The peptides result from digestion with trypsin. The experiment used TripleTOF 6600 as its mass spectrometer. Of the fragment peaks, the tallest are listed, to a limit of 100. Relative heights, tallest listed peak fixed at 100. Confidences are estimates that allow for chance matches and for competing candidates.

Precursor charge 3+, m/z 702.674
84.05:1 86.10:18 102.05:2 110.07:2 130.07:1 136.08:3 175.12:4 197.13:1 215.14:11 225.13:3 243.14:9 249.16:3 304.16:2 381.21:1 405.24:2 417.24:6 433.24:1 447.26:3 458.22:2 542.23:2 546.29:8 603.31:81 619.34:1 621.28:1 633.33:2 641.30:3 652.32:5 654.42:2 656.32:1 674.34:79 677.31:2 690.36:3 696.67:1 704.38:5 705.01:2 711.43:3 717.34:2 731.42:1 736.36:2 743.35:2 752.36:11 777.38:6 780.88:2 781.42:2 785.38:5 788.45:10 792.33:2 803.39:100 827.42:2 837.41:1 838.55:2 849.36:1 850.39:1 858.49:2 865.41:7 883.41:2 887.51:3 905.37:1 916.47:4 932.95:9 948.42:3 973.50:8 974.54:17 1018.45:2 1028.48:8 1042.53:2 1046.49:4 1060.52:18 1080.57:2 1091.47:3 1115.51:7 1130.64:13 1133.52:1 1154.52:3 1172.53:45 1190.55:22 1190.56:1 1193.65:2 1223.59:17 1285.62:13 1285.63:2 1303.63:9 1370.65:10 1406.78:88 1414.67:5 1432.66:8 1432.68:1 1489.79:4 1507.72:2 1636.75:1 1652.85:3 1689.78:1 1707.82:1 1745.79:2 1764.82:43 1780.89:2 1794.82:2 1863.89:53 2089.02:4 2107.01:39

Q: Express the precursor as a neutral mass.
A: In daltons, 2105.000, from (m/z − 1.00728) × 3.

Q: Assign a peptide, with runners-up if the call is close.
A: ELVGAEHFYSGIEAGELER
Chance of being right: 99%

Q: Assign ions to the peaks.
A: 803.39: y7, 603.31: y5, 674.34: y6, 1863.89: y17, 1172.53: b11-H2O, 1764.82: y16, 1190.55: b11, 1060.52: y10, 86.10: imm. L/I, 1223.59: y11, 1285.62: b12-H2O, 215.14: a2, 752.36: b14(2+), 1370.65: y12, 1303.63: b12, 243.14: b2, 973.50: y9, 1028.48: b9-H2O, 546.29: y4, 865.41: b8-H2O, 1115.51: b10-H2O, 417.24: y3, 1414.67: b13-H2O, 785.38: y7-H2O, 652.32: b12(2+), 916.47: y8, 1046.49: b9, 175.12: y1, 136.08: imm. Y, 225.13: b2-H2O, 1507.72: y13, 743.35: b14-H2O(2+), 677.31: y12-NH3(2+), 883.41: b8, 110.07: imm. H, 102.05: a1, 780.88: b15(2+), 304.16: y2, 736.36: b7, 1042.53: y10-H2O, 1689.78: b16, 1707.82: y15, 1432.68: b13, 1636.75: y14, 696.67: p-H2O(3+), 656.32: y6-H2O, 1133.52: b10, 84.05: imm. E-H2O, 381.21: b4-H2O

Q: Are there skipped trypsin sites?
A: Zero missed sites.

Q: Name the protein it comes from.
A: NADH-quinone oxidoreductase subunit G (nuoG, Q9KGW3), residues 326 to 344; it is shared, with other genes numbering 4.

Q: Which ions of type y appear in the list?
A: y1, y2, y3, y4, y5, y6, y7, y8, y9, y10, y11, y12, y13, y14, y15, y16 and y17.

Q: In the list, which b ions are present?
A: b2, b7, b8, b9, b10, b11, b12, b13, b14, b15 and b16.